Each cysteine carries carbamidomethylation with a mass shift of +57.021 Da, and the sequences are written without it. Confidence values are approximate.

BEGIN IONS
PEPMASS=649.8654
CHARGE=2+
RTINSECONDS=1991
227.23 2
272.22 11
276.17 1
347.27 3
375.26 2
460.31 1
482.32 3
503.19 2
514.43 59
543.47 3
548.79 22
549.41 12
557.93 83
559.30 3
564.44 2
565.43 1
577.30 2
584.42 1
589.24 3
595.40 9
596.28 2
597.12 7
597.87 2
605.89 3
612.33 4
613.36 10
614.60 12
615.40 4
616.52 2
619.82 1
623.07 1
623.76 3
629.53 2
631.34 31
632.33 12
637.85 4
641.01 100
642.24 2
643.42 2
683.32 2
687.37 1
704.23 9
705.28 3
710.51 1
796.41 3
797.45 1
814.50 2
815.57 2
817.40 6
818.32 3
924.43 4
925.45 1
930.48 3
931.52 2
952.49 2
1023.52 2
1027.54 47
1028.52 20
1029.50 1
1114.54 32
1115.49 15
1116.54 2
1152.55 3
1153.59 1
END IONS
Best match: ALSPILDELAEK
Match confidence: 99%
Mods: none | Formula: C58H99N13O20 | Monoisotopic mass: 1297.7129 Da | Mass error: +2.6 ppm | Share of listed intensity explained: 77% | Bonds covered: 10 of 11 | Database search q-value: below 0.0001 | Precursor neutral mass: 1297.716 Da
Peak identities: 272.22 -> b3 | 276.17 -> y2 | 347.27 -> y3 | 482.32 -> b5 | 514.43 -> y9++ | 548.79 -> y10-H2O++ | 557.93 -> y10++ | 577.30 -> b6-H2O | 589.24 -> y5 | 595.40 -> b6 | 596.28 -> b6 13C | 614.60 -> y11++ | 641.01 -> parent-H2O++ | 704.23 -> y6 | 705.28 -> y6 13C | 817.40 -> y7 | 818.32 -> y7 13C | 924.43 -> a9 | 930.48 -> y8 | 931.52 -> y8 13C | 952.49 -> b9 | 1023.52 -> b10 | 1027.54 -> y9 | 1028.52 -> y9 13C | 1114.54 -> y10 | 1115.49 -> y10 13C | 1152.55 -> b11 | 1153.59 -> b11 13C

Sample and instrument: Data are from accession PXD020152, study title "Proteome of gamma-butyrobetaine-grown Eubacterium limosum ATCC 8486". The sample was taken from Eubacterium limosum. Experimental condition: strain: ATCC 8486; genome: CP019962.1; material: cells; treatment: gamma-butyrobetaine as growth substrate; dose: 50 mM; medium: defined anaerobic low salt medium. Proteolytic enzyme: trypsin. The mass spectrometer was Orbitrap Fusion. Expect fragment mass errors of up to 0.5 m/z.